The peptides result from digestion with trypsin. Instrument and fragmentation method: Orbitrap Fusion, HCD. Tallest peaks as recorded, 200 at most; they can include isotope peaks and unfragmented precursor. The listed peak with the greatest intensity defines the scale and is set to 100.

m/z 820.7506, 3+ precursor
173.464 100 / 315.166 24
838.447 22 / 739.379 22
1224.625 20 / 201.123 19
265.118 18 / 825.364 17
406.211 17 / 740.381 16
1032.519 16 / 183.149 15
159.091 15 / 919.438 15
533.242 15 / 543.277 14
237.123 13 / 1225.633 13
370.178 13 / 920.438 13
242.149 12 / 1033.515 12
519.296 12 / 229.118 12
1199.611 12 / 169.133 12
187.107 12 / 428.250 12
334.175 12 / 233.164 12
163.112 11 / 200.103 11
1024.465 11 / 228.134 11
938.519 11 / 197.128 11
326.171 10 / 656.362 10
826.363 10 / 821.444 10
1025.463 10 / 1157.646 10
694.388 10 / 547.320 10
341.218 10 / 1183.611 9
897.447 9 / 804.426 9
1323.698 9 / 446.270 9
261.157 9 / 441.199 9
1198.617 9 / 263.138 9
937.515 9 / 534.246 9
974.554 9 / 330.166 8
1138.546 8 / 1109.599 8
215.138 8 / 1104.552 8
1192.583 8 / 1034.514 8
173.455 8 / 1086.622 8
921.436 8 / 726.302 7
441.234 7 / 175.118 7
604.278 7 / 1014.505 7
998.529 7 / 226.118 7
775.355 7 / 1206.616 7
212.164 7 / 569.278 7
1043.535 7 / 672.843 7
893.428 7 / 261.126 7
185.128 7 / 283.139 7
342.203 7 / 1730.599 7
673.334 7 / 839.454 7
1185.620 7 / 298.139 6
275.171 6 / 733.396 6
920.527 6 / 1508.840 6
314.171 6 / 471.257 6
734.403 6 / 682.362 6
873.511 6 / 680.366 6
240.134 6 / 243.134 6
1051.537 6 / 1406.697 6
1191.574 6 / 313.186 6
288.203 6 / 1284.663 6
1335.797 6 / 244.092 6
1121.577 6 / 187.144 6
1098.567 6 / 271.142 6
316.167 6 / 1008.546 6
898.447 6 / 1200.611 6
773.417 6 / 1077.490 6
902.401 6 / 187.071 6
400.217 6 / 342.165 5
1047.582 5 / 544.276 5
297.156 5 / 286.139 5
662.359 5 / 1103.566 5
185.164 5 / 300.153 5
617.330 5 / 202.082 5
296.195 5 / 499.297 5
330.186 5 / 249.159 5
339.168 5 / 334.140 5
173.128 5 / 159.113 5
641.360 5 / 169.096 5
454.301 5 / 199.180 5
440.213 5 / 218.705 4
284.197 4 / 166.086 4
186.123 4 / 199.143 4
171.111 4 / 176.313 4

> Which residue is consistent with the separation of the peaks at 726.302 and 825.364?
Between the peaks lies a gap of 99.062, matching valine (V), for which the residue mass is 99.068.

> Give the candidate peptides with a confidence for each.
AHC[Carbamidomethyl]SNVGVAQLVDTAVVGYLMQK [very high]

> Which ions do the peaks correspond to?
838.447,y7
739.379,y6
1224.625,y11
825.364,b8
406.211,y3
740.381,y6 M+1
1225.633,y11 M+1
519.296,y4
1024.465,b10
826.363,b8 M+1
1025.463,b10 M+1
1323.698,y12
937.515,y8
1109.599,y10
726.302,b7
1206.616,y11-H2O
569.278,b11^2+
839.454,y7 M+1
275.171,y2
682.362,y5
1008.546,y9
662.359,y12^2+

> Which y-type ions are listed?
y2, y3, y4, y5, y6, y7, y8, y9, y10, y11 and y12.